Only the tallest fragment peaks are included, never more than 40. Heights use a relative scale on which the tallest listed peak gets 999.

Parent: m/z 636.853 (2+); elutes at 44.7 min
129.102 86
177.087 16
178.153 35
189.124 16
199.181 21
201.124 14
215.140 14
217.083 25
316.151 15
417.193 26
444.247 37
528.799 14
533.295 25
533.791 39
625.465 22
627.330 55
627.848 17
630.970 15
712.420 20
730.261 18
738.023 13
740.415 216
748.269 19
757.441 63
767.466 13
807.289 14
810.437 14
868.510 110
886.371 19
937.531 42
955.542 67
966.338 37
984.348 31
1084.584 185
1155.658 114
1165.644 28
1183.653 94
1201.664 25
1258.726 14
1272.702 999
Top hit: REMPLLKSEVA 99%
Bond coverage: 7 of 10
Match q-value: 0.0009
Taxon: Homo sapiens
Observed mass: 1271.691 Da
Fragment annotation:
189.12  y2
316.15  internal SEV
417.19  b3
444.25  internal KSEV
533.30  y5
533.79  b9-H2O++
627.33  b5
627.85  p-H2O++
712.42  a6
740.42  b6
868.51  b7
937.53  b8-H2O
955.54  b8
1084.58  b9
1155.66  a10
1165.64  b10-H2O
1183.65  b10
1272.70  p

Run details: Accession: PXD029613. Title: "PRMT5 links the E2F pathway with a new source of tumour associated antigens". This sample is of Homo sapiens origin. Conditions of this sample: strain: HCT116; material: colon cancer cells. Prep note: protease digestion skipped. Instrument = Orbitrap Fusion Lumos.